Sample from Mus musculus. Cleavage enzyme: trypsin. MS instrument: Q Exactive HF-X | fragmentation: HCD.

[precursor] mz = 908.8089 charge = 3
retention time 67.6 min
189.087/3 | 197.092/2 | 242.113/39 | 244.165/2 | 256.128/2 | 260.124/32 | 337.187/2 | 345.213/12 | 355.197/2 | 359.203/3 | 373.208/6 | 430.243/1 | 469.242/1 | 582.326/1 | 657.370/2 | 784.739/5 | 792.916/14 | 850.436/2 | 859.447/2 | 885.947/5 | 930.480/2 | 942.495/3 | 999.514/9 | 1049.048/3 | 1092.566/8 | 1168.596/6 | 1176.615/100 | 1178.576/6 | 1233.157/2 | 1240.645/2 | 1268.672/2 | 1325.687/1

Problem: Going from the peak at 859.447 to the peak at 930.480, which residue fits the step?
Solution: Subtraction gives 71.033, which matches the residue mass of alanine (A) (71.037).

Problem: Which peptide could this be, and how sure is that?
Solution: TSAIPASVNLADSRTPAAAAAMNLASPR
ID confidence: secure, 99%
Next best: none close

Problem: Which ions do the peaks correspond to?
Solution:
189.09 b2
242.11 b3-18
256.13 internal PAS
260.12 b3
345.21 a4
355.20 b4-18
359.20 y3
373.21 b4
430.24 y4
469.24 internal PASVN
582.33 internal PASVNL
657.37 y6
792.92 y16^2+
850.44 y17^2+
859.45 y8
885.95 y18^2+
930.48 y9
942.50 y19^2+
999.51 y20^2+
1049.05 y21^2+
1092.57 y22^2+
1176.62 y24^2+
1233.16 y25^2+
1240.65 y13
1268.67 y26^2+

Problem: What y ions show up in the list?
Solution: y3, y4, y6, y8, y9, y13, y16, y17, y18, y19, y20, y21, y22, y24, y25 and y26.

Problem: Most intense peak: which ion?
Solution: The peak at m/z 1176.615 is assigned to y24^2+, which represents the last 24 residues (PASVNLADSRTPAAAAAMNLASPR), charge 2+.